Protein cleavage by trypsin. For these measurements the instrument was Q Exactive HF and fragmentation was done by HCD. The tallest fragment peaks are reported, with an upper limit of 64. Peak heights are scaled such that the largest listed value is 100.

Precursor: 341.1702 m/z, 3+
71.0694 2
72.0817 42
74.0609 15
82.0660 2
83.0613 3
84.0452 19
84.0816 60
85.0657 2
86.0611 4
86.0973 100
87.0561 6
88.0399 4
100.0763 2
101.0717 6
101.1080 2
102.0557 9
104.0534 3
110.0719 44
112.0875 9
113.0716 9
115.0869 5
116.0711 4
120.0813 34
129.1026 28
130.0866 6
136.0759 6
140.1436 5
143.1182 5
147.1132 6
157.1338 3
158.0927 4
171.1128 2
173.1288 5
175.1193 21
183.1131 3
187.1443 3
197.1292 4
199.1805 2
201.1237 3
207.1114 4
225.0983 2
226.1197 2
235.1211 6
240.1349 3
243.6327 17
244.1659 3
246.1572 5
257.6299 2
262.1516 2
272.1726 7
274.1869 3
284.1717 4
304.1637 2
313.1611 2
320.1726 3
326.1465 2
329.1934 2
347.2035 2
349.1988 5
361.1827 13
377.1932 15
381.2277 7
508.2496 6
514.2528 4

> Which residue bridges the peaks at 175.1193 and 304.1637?
A difference of 129.0444 is observed; it matches glutamate (E), residue mass 129.0426.

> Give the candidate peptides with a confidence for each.
1) RYGHFGER (confidence 99%)

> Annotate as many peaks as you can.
{"imm. E-18": 84.0452, "imm. E": 102.0557, "imm. H": 110.0719, "imm. R-17": 112.0875, "imm. F": 120.0813, "imm. Y": 136.0759, "y1-17": 158.0927, "y1": 175.1193, "b4(2+)": 257.6299, "y2": 304.1637, "b2": 320.1726, "a3": 349.1988, "y3": 361.1827, "b3": 377.1932, "y4": 508.2496, "b4": 514.2528}

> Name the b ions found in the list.
b2, b3 and b4.

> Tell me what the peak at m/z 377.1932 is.
The identity of the m/z 377.1932 peak is b3: the first 3 residues (RYG), charge 1+.

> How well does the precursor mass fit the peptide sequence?
m/z calculated: 341.1703. Resulting error: -0.2 ppm.